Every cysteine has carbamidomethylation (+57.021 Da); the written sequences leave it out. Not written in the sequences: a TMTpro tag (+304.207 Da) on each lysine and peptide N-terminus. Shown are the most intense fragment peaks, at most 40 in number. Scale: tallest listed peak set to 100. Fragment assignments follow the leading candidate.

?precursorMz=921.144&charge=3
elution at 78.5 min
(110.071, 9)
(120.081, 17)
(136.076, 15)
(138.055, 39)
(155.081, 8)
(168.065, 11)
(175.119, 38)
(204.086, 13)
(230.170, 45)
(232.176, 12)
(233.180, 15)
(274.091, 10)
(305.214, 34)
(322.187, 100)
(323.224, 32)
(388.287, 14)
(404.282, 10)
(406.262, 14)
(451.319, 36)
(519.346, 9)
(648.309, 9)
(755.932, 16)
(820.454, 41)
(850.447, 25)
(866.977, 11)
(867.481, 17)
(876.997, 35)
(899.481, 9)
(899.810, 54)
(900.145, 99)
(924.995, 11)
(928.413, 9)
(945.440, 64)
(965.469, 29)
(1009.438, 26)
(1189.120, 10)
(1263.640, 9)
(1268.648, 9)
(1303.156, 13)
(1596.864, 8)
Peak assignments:
| m/z | ion |
|---|---|
| 175.119 | y1 |
| 322.187 | y2 |
| 1009.438 | y8 |
| 406.262 | b1 |
| 519.346 | b2 |
| 850.447 | b5 |
| 965.469 | b6 |
| 755.932 | b8(2+) |
| 820.454 | b9(2+) |
| 876.997 | b10(2+) |
| 648.309 | y5-CH4SO |
| 945.440 | y8-CH4SO |
| 899.810 | precursor-CH4SO(3+) |
| 120.081 | imm F |
| 305.214 | tag ion |
| 900.145 | precursor-CH4SO(3+) isotope |
Peptide: TLSEDDLKEIPAEQM[Oxidation]DFR [very strong]
Formula: C107[13C]14H195N25[15N]4O41S
Theoretical neutral mass: 2760.4137 Da
Share of listed intensity explained: 62%
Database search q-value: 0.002
Taxon: Homo sapiens
Measured neutral mass: 2760.410 Da

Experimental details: Species: Homo sapiens. Proteins were digested with trypsin. Mass spectrometer: Orbitrap Exploris 480. Fragmentation method: HCD.